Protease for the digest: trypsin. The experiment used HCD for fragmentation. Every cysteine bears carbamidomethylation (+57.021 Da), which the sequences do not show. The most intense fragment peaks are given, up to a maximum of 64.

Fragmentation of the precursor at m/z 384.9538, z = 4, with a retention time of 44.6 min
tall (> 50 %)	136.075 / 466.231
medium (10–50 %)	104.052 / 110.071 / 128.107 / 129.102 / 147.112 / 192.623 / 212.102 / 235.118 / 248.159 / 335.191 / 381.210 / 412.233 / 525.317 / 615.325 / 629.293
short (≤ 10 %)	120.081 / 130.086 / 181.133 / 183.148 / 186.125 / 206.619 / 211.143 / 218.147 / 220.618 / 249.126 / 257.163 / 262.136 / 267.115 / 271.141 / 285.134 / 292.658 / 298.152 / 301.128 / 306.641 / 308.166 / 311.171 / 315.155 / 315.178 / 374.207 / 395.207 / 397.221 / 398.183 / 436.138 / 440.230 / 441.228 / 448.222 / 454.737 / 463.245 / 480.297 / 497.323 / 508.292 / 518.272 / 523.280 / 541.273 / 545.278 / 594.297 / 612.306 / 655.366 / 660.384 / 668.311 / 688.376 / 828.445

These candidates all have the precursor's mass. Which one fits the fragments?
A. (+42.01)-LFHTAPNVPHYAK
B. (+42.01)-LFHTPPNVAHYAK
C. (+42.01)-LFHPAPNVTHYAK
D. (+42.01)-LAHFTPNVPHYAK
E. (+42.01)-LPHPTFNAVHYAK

Candidate A. The counts of b and y ions that match are 13 for A, 9 for B, 6 for C, 9 for D and 5 for E.

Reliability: very strong, 99%
Annotation: 147.112: y1; 218.147: y2; 381.210: y3; 518.272: y4; 615.325: y5; 308.166: y5 2+; 828.445: y7; 463.245: y8 2+; 440.230: b3; 220.618: b3 2+; 541.273: b4; 271.141: b4 2+; 612.306: b5; 129.102: y1-H2O; 130.086: y1-NH3; 454.737: y8-NH3 2+; 262.136: b4-H2O 2+; 594.297: b5-H2O; 128.107: a1; 412.233: a3; 212.102: internal PN; 235.118: internal PH; 285.134: internal FH; 301.128: internal HY; 311.171: internal PNV; 398.183: internal PHY; 545.278: internal PNVPH; 110.071: immonium H; 120.081: immonium F; 136.075: immonium Y